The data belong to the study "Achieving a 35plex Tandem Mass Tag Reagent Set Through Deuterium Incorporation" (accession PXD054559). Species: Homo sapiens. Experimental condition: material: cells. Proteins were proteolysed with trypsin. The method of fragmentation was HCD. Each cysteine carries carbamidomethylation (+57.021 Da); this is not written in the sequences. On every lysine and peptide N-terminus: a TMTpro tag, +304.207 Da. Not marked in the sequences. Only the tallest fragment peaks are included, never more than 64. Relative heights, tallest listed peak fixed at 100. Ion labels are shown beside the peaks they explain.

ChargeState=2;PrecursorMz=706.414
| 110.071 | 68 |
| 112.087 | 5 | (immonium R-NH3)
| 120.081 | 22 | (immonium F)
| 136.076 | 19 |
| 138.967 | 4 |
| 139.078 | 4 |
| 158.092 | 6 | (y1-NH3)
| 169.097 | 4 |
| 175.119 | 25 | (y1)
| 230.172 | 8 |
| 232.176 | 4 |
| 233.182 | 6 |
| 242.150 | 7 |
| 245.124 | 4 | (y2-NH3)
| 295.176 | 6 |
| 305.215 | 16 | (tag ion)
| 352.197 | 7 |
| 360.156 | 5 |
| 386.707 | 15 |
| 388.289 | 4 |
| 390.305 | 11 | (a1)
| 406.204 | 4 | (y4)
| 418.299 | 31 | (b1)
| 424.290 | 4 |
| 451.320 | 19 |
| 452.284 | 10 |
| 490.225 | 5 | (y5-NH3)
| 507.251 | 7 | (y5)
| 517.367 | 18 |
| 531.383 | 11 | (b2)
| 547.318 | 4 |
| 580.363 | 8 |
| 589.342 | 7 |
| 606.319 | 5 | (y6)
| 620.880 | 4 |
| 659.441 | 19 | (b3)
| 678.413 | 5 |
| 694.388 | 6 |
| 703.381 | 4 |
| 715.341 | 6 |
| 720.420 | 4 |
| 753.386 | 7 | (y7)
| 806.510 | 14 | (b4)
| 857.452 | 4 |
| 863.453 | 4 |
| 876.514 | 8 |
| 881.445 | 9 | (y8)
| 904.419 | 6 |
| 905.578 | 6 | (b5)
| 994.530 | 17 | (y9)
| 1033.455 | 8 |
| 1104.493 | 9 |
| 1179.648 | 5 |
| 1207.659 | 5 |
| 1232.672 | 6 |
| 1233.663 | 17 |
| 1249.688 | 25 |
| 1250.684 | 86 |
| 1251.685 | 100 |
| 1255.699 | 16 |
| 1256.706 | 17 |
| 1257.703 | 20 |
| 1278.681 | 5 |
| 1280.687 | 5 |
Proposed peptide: LLQFVTGSSR
Match confidence: 0.99
Modifications: only the fixed ones
Calculated mass: 1410.8156 Da
Matched intensity: 27%
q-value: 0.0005
Measured neutral mass: 1410.813 Da